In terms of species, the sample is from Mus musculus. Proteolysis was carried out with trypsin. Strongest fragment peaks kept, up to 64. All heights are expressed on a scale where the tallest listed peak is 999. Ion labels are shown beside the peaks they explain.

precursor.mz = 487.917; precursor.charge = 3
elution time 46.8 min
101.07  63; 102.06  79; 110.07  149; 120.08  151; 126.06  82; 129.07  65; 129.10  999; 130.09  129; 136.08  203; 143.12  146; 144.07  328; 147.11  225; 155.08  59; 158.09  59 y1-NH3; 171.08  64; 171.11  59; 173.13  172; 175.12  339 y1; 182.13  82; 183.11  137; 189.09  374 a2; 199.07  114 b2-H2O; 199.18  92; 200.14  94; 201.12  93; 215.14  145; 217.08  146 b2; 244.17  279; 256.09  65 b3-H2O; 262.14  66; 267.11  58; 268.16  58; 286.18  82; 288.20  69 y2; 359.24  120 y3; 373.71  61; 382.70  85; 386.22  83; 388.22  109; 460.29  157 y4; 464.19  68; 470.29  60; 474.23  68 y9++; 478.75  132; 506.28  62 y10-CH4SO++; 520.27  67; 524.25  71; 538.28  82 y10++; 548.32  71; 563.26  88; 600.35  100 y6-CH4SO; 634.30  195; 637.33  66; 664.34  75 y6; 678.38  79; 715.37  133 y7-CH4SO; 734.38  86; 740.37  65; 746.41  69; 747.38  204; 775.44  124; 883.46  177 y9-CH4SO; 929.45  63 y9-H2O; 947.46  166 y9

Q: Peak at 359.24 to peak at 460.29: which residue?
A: Peak-to-peak difference 101.05; matches threonine (T), residue mass 101.05.

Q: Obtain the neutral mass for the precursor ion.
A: The expression (m/z − 1.00728) × 3 evaluates to 1460.729 Da.

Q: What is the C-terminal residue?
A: Arginine, i.e. R.

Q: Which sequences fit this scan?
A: DTGIKPAN[Deamidated]GM[Oxidation]TAIR - 0.95

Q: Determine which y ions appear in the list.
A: y1, y2, y3, y4, y6, y9 and y10.

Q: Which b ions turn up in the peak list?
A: b2.